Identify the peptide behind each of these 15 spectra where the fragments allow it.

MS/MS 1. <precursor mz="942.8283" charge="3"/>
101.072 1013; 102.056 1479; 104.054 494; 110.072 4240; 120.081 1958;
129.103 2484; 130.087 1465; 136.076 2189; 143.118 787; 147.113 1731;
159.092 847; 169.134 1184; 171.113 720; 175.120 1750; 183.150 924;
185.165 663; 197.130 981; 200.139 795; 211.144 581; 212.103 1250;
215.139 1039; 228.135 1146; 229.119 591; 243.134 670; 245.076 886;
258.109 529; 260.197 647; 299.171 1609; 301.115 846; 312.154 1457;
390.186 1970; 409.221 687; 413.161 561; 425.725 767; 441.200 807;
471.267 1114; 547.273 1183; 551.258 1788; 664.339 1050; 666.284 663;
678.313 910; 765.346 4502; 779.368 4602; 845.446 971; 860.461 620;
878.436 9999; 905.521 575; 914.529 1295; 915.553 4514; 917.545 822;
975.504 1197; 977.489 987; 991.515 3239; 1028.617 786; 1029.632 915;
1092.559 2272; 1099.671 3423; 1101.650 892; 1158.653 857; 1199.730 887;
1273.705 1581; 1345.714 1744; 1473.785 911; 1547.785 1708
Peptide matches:
* HKPVSAALTPVDEMALATLLSMGVDEK picked at isotope +3 (confidence 0.90)
Modifications: none; Elemental formula: C123H207N31O40S2; Measured neutral mass: 2825.463 Da (M+3 peak); Stretches of unproven order: H1-T9, P10-V11, D12-E13, M14-A15, L16-A17, G23-E26
Fragment matches:
102.056  imm(E)
104.054  imm(M)
110.072  imm(H)
129.103  y1-H2O
130.087  y1-NH3
147.113  y1
312.154  PVD internal
441.200  PVDE internal
547.273  y5
678.313  y6
765.346  y7
878.436  y8
905.521  b9
991.515  y9
1092.559  y10
1101.650  b11
1345.714  b13
1547.785  b15

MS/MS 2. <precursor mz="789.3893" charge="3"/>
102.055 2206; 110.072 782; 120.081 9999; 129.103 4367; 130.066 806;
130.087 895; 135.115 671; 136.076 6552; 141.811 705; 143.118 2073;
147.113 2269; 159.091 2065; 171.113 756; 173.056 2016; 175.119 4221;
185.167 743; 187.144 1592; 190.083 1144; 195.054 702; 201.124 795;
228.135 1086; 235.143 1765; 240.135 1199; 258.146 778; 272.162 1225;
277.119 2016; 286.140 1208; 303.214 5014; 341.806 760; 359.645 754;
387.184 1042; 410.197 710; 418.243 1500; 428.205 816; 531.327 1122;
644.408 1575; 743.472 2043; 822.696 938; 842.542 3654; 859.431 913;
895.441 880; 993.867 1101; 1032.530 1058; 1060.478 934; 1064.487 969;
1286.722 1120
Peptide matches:
* DGITDFESNTDNDVVVLLDKR picked at isotope +1 (confidence 0.90)
Modifications: none; Elemental formula: C100H161N27O39; Measured neutral mass: 2365.146 Da (M+1 peak); Stretches of unproven order: D1-G2, D5-V14
Fragment matches:
102.055  imm(E)
120.081  imm(F)
143.118  GI-CO internal
171.113  GI internal
173.056  b2
175.119  y1
258.146  a3
272.162  GIT internal
277.119  FE internal
286.140  b3
303.214  y2
387.184  b4
418.243  y3
531.327  y4
644.408  y5
743.472  y6
842.542  y7

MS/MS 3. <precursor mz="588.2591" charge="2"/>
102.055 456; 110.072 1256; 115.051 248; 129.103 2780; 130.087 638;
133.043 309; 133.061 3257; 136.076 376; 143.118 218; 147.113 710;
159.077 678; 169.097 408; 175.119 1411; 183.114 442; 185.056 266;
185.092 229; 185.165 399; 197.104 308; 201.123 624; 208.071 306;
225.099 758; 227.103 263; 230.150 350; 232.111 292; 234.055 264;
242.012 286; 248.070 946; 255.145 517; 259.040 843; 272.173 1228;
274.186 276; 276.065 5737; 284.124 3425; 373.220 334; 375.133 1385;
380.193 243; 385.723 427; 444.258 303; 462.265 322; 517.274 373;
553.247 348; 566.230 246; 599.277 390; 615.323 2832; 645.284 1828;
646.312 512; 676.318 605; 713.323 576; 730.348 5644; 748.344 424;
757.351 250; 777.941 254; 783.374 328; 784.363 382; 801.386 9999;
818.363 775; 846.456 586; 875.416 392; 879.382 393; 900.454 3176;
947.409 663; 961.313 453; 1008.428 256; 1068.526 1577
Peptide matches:
* DC[+57.0215]VAN[+0.9840]GNATPR (confidence 0.98)
Modifications: carbamidomethylation on C2 and deamidation on N5; Elemental formula: C45H74N16O19S; Precursor error: -0.0 ppm; Measured neutral mass: 1174.504 Da; Stretches of unproven order: D1-C2, G6-N7
Fragment matches:
133.043  imm(C(cam))
175.119  y1
248.070  a2
255.145  y2-NH3
272.173  y2
276.065  b2
373.220  y3
375.133  b3
444.258  y4
615.323  y6
713.323  y7-NH3
730.348  y7
783.374  y8-H2O
784.363  y8-NH3
801.386  y8
900.454  y9

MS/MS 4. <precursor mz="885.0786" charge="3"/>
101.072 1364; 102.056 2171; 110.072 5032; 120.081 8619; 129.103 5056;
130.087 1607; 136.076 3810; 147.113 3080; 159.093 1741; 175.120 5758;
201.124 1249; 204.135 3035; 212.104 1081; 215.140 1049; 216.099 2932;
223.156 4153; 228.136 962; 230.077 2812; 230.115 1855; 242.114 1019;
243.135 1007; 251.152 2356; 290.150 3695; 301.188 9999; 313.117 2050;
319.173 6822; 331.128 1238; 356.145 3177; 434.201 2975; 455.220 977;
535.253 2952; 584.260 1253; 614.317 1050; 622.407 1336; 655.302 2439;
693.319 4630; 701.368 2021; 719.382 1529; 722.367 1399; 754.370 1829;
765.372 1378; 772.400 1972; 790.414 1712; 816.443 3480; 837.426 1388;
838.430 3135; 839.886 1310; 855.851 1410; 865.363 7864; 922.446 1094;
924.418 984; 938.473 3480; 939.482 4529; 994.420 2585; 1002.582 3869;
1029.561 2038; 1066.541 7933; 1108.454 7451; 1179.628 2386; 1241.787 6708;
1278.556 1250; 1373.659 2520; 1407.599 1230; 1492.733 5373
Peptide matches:
* AAFLSGTAAPEEVEAVNEGDSATN[+0.9840]GSR picked at isotope +2 (confidence 0.75)
Measured neutral mass: 2652.214 Da (M+2 peak)
Fragment matches:
102.056  imm(E)
120.081  imm(F)
175.120  y1
212.104  GTA-H2O internal
230.115  GTA internal
290.150  b3
319.173  y3
331.128  GDSA internal
356.145  PEE internal
434.201  y4
535.253  y5
584.260  PEEVE internal
693.319  y7
701.368  b8-H2O
719.382  b8
772.400  b9-H2O
790.414  b9
865.363  y9
994.420  y10
1108.454  y11
1278.556  y13
1373.659  b14
1407.599  y14

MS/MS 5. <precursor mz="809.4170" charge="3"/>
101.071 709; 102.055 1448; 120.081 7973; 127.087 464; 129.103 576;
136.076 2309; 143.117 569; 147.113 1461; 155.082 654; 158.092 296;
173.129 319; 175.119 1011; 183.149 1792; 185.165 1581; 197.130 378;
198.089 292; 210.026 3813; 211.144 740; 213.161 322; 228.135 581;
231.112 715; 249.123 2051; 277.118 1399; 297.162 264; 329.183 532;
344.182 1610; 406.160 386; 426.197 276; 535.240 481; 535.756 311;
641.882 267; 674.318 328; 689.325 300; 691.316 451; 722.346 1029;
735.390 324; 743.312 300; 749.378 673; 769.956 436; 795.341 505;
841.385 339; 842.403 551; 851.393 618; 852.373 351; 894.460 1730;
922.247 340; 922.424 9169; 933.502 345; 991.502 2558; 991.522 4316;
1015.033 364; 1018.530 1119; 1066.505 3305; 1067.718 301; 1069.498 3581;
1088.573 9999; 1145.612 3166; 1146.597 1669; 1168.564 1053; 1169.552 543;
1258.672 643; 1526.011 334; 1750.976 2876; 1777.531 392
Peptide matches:
* H[+57.0215]VLEADEAFVLGPPPASTSYLR (confidence 0.20)
* [+57.0215]-HVLEADEAFVLGPPPASTSYLR (confidence 0.15)
Localization is not certain.
Measured neutral mass: 2425.229 Da
Fragment matches, taking the likeliest candidate:
102.055  imm(E)
120.081  imm(F)
127.087  GP-CO internal
136.076  imm(Y)
155.082  GP internal
158.092  y1-NH3
175.119  y1
185.165  VL-CO internal
213.161  VL internal
426.197  b7++
722.346  b6
851.393  b7
894.460  y8
922.424  b8
991.522  y9
1069.498  b9
1088.573  y10
1145.612  y11
1168.564  b10
1258.672  y12

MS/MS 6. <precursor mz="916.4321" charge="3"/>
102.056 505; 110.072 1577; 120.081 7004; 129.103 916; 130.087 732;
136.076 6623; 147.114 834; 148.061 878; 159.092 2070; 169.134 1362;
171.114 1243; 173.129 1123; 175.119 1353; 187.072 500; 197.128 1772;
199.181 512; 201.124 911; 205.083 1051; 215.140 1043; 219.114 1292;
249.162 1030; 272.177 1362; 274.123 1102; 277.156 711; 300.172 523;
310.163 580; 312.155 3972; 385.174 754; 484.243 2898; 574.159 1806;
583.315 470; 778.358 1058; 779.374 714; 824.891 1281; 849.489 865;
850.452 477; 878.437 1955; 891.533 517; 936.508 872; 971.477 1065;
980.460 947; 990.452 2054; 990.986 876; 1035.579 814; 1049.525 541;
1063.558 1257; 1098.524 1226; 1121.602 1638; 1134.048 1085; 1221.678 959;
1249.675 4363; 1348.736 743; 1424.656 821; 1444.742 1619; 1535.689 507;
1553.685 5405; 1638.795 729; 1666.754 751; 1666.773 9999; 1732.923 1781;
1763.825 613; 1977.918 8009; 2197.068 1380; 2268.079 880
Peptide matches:
* EIESHYH[+57.0215]TQIEELPVDFAAYLGE (confidence 0.15)
* EIESH[+57.0215]YHTQIEELPVDFAAYLGE (confidence 0.15)
Localization is not certain.
Measured neutral mass: 2746.274 Da
Fragment matches, taking the likeliest candidate:
102.056  a1
110.072  imm(H)
120.081  imm(F)
136.076  imm(Y)
148.061  y1
169.134  PV-CO internal
171.114  LG internal
187.072  y2-H2O
197.128  PV internal
205.083  y2
215.140  a2
219.114  FA internal
249.162  YL-CO internal
277.156  YL internal
312.155  PVD internal
824.891  b13-H2O++
980.460  b16-H2O++
1098.524  b18++
1134.048  b19++
1424.656  b11
1535.689  b12-H2O
1553.685  b12
1666.773  b13
1763.825  b14
1977.918  b16

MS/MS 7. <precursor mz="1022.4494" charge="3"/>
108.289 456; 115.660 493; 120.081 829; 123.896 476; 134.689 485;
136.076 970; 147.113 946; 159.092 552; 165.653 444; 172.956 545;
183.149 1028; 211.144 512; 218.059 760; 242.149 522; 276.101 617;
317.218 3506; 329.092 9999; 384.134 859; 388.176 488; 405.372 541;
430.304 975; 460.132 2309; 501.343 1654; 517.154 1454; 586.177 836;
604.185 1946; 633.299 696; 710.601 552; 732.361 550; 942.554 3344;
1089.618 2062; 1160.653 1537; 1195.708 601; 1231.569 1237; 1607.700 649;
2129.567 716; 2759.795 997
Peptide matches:
* C[+57.0215]GQ[-17.0265]MGSPLATSGDDDDEGEAFNDIVALGLK (confidence 0.40)
Measured neutral mass: 3064.326 Da
Fragment matches:
120.081  imm(F)
147.113  y1
183.149  PL-CO internal
211.144  PL internal
218.059  b2
242.149  ALG internal
276.101  MGS internal
317.218  y3
329.092  b3
430.304  y4
460.132  b4
501.343  y5
517.154  b5
586.177  b6-H2O
604.185  b6
942.554  y9
1089.618  y10
1160.653  y11
1231.569  y24++

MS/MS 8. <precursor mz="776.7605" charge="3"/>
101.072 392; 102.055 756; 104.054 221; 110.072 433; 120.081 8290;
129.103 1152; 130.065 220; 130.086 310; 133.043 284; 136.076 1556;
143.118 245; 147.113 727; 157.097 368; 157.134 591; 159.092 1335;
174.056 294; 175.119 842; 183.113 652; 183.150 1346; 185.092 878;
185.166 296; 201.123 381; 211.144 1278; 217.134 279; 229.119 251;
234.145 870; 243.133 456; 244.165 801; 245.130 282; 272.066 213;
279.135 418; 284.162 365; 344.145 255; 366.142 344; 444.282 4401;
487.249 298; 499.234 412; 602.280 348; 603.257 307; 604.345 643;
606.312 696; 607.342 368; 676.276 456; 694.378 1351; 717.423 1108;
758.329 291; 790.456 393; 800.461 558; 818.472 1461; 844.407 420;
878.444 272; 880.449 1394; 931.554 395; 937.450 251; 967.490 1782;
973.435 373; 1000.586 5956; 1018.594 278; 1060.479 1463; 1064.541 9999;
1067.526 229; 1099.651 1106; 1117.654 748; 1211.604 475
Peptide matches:
* LPPPQALTLSVFPSWSC[+57.0215]PISK picked at isotope +3 (confidence 0.90)
Modifications: carbamidomethylation on C17; Elemental formula: C109H169N25O29S; Measured neutral mass: 2327.260 Da (M+3 peak); Stretches of unproven order: L1-P2, P3-A6, F12-C17, P18-I19
Fragment matches:
101.072  imm(Q)
120.081  imm(F)
129.103  y1-H2O
130.086  y1-NH3
133.043  imm(C(cam))
147.113  y1
157.097  PS-CO internal
159.092  imm(W)
183.113  LS-H2O internal
183.150  a2
185.092  PS internal
201.123  LS internal
211.144  b2
217.134  FP-CO internal
234.145  y2
245.130  FP internal
444.282  y4
604.345  b6
717.423  b7
800.461  b8-H2O
818.472  b8
931.554  b9
1000.586  b10-H2O
1018.594  b10
1099.651  b11-H2O
1117.654  b11

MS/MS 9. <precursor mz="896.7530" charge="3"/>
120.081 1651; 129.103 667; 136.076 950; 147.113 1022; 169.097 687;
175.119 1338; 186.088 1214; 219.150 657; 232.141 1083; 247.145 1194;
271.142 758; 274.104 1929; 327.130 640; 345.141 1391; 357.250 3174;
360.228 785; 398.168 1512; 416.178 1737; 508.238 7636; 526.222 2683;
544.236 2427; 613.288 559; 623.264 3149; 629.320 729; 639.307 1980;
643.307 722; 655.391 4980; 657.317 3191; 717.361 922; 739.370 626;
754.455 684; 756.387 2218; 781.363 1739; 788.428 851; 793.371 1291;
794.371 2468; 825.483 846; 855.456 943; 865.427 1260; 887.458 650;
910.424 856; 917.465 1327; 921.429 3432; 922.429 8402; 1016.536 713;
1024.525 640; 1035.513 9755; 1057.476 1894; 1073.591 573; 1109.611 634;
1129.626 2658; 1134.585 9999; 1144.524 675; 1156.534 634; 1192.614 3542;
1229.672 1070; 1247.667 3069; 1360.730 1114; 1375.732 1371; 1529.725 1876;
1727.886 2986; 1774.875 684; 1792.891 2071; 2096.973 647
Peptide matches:
* QVVYQC[+57.0215]TSSDPETPAEGFNFVVGR picked at isotope +1 (confidence 0.60)
Measured neutral mass: 2687.237 Da (M+1 peak)
Fragment matches:
120.081  imm(F)
136.076  imm(Y)
175.119  y1
232.141  y2
1024.525  y9
1192.614  y11

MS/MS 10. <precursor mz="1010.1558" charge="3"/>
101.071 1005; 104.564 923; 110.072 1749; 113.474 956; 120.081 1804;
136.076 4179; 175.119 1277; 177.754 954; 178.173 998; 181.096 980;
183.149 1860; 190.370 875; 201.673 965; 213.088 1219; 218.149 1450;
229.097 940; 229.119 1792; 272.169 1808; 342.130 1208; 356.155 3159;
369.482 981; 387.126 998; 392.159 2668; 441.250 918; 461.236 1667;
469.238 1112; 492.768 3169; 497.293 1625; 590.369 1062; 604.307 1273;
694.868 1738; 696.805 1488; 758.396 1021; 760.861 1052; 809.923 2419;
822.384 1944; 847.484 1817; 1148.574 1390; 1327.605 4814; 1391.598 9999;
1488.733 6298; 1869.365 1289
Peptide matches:
* LPSGNPLPAHLYQFTPDEVEAM[+15.9949]TEAQR picked at isotope +1 (confidence 0.90)
Modifications: oxidation on M22; Elemental formula: C133H203N35O44S; Measured neutral mass: 3027.446 Da (M+1 peak); Stretches of unproven order: L1-N5, P6-A9, L11-Q13, F14-T15, P16-E20, A21-M22, T23-E24, A25-Q26
Fragment matches:
101.071  imm(Q)
110.072  imm(H)
120.081  imm(F)
136.076  imm(Y)
175.119  y1
183.149  a2
213.088  PD internal
229.119  EV internal
342.130  PDE internal
356.155  PSGN internal
469.238  b5
492.768  b10++
604.307  y5
694.868  b13++
809.923  b15-H2O++
822.384  y7
847.484  b9
1327.605  b24++
1391.598  y12

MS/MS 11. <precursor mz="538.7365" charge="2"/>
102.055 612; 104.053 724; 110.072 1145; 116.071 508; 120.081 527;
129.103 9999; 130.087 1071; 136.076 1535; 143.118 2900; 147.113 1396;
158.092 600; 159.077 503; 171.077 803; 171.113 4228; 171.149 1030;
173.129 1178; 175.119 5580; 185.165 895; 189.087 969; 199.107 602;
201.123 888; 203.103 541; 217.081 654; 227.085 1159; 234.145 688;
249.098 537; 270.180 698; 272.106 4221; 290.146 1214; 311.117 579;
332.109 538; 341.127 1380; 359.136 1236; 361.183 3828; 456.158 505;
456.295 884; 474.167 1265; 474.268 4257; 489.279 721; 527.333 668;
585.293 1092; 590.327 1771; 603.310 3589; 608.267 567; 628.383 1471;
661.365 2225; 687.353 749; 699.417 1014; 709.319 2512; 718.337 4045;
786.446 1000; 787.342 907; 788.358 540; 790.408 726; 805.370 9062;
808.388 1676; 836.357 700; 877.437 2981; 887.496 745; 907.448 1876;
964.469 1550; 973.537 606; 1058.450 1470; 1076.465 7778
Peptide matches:
* C[+39.9949]KSDELADR (confidence 0.75)
Measured neutral mass: 1075.458 Da
Fragment matches:
102.055  imm(E)
158.092  y1-NH3
175.119  y1
272.106  b2
290.146  y2
332.109  SDE internal
341.127  b3-H2O
359.136  b3
361.183  y3
456.158  b4-H2O
474.167  b4
474.268  y4
603.310  y5
718.337  y6
805.370  y7
1076.465  precursor

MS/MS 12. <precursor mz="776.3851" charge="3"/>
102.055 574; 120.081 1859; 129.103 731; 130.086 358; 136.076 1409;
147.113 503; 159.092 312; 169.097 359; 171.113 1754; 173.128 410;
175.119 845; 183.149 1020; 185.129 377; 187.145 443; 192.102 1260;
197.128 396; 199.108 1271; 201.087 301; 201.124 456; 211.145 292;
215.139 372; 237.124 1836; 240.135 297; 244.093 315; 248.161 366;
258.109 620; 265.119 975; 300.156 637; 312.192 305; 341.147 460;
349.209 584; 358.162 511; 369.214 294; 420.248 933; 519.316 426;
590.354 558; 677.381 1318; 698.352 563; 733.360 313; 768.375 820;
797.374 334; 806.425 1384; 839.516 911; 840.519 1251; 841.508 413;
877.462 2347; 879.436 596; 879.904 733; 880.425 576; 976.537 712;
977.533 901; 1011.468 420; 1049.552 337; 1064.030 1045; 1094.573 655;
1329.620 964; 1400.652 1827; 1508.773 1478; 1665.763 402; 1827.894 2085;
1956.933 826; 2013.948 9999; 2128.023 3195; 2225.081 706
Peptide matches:
* TPIGEGFDLWDRDYLLGAMR picked at isotope +2 (confidence 0.90)
Modifications: none; Elemental formula: C105H157N27O31S; Measured neutral mass: 2326.133 Da (M+2 peak); Stretches of unproven order: T1-P2, G6-D8, W10-D11, R12-Y14, L15-M19
Fragment matches:
102.055  imm(E)
120.081  imm(F)
136.076  imm(Y)
159.092  imm(W)
171.113  a2
175.119  y1
183.149  PI-CO internal
199.108  b2
211.145  PI internal
244.093  GEG internal
300.156  IGE internal
312.192  b3
369.214  b4
698.352  y11++
806.425  y7-NH3
1064.030  y18++
1094.573  y9
1508.773  y12
1665.763  b14
1827.894  y15
1956.933  y16
2013.948  y17

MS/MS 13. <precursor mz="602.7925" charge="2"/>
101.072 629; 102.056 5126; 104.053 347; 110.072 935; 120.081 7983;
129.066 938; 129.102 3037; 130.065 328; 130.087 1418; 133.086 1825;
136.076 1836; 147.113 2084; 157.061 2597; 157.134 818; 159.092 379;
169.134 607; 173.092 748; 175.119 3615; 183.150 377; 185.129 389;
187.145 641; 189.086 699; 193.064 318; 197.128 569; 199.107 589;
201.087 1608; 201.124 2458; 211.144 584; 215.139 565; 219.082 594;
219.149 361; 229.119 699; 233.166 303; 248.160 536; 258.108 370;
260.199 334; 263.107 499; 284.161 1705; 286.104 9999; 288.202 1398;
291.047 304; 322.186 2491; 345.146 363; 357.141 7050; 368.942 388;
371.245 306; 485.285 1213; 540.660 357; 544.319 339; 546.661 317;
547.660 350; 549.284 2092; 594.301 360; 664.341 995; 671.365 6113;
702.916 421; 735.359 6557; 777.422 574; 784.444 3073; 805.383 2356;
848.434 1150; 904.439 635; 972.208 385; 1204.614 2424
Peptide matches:
* [+27.9949]-GAEALWNM[+15.9949]LR (confidence 0.85)
Modifications: formylation on the N-terminus and oxidation on M8; Elemental formula: C52H81N15O16S; Precursor error: -0.2 ppm; Measured neutral mass: 1203.570 Da; Stretches of unproven order: G1-A2, N7-M8
Fragment matches:
102.056  imm(E)
104.053  imm(M)
129.066  a2
157.061  b2
159.092  imm(W)
175.119  y1
258.108  a3
286.104  b3
288.202  y2
357.141  b4
485.285  y4-CH4SO
549.284  y4
671.365  y5-CH4SO
735.359  y5
784.444  y6-CH4SO
848.434  y6

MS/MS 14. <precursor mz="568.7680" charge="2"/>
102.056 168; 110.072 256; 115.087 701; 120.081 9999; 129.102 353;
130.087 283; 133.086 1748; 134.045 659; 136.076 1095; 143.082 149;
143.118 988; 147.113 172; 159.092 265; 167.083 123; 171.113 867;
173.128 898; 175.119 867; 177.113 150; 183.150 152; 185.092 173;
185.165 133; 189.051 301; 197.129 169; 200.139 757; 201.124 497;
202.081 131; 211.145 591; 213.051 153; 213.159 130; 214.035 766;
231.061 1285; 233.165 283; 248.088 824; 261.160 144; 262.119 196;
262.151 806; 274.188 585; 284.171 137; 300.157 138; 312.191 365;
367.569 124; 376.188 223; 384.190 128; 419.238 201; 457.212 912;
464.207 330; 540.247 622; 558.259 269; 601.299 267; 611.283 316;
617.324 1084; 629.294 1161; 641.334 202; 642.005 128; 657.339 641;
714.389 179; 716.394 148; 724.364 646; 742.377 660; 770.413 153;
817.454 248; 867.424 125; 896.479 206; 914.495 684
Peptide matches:
* TPLMDALFND (confidence 0.99)
Modifications: none; Elemental formula: C50H77N11O17S; Precursor error: -0.5 ppm; Measured neutral mass: 1135.521 Da; Stretches of unproven order: T1-L3, M4-D5
Fragment matches:
120.081  imm(F)
134.045  y1
171.113  a2
183.150  PL-CO internal
211.145  PL internal
231.061  y2-NH3
233.165  LF-CO internal
248.088  y2
261.160  LF internal
262.119  FN internal
300.157  DAL internal
312.191  b3
457.212  PLMD internal
540.247  b5-H2O
558.259  b5
601.299  a6
611.283  b6-H2O
629.294  b6
641.334  PLMDAL internal
714.389  a7
724.364  b7-H2O
742.377  b7

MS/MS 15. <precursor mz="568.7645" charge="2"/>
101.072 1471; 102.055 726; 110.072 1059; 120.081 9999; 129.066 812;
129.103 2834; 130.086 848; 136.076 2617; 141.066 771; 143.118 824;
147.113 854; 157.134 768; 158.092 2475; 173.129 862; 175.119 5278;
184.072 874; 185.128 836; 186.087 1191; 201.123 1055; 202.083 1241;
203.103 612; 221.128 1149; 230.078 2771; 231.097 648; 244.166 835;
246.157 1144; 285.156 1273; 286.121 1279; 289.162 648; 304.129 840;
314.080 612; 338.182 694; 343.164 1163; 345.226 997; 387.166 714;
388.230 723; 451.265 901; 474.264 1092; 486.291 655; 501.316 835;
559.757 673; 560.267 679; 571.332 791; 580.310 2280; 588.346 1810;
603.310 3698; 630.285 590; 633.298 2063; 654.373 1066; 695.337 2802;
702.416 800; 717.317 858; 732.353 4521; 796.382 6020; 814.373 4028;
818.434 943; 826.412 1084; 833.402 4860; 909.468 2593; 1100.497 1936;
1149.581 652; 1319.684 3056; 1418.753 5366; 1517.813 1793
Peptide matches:
* [+27.9949]-QFTEEEVAR (confidence 0.45)
Measured neutral mass: 1135.514 Da
Fragment matches:
101.072  imm(Q)
102.055  imm(E)
120.081  imm(F)
129.066  a1
158.092  y1-NH3
175.119  y1
246.157  y2
286.121  b2-H2O
304.129  b2
345.226  y3
387.166  b3-H2O
474.264  y4
559.757  precursor-H2O++
603.310  y5
732.353  y6
833.402  y7

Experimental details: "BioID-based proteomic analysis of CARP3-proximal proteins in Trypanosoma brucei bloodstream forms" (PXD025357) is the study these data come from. Derived from Trypanosoma brucei. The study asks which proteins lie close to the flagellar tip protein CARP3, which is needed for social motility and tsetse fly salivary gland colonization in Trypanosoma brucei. The proteins underwent trypsin digestion. These spectra were measured on Q Exactive. These are deconvoluted peaks, so an ion of higher charge, the precursor included, can appear at its 1+ m/z.